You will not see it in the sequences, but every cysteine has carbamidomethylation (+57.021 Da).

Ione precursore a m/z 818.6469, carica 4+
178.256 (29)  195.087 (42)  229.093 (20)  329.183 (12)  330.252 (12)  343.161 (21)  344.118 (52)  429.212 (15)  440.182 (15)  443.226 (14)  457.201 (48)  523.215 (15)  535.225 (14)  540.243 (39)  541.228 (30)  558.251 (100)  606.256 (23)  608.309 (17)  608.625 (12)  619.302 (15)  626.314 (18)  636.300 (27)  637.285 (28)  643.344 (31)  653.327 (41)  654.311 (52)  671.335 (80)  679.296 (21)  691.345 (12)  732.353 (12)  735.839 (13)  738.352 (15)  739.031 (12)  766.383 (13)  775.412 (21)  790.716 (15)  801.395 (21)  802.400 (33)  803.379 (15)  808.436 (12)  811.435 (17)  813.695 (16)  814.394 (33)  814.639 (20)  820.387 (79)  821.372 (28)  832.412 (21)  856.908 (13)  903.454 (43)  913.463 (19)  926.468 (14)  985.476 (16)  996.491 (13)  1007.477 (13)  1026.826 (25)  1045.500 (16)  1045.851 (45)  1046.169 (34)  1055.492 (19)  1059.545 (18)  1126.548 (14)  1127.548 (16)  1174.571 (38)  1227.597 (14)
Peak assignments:
  619.30 y5
  832.41 y7
  903.45 y8
  1059.55 y10
  1174.57 y11
  766.38 y15++
  1007.48 y29+++
  1045.50 y31+++
  195.09 b2
  535.23 b6
  679.30 b13++
  735.84 b14++
  821.37 b16++
  738.35 b22+++
  443.23 y8-H2O++
  671.34 y13-H2O++
  814.39 precursor-NH3++++
  329.18 internal VTAG
  343.16 internal GDLG
  814.64 precursor-NH3++++ iso1
Proposed sequence: HGGPADEERHVGDLGNVTAGKDGVANVSIEDR
Estimated confidence: good
Alternative assignments: none found
PTMs: none | Chemical formula: C134H215N45O51 | Calculated mass: 3270.5614 Da | Share of listed intensity explained: 30% | Cleavages seen: 13 of 31 | Source protein: Superoxide dismutase [Cu-Zn] (Sod1, P08228) | Stretches of unproven order: P4-D6, E7-D13, G15-N16, T18-K21, G23-V24, N26-V27, S28-R32

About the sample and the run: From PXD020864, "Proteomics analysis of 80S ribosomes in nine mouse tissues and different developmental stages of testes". The sample derives from Mus musculus. Conditions of this sample: material: liver; time: adult; extract: 80S ribosome (monosome) proteins. Protease used: trypsin. Measured on Orbitrap Fusion Lumos (HCD).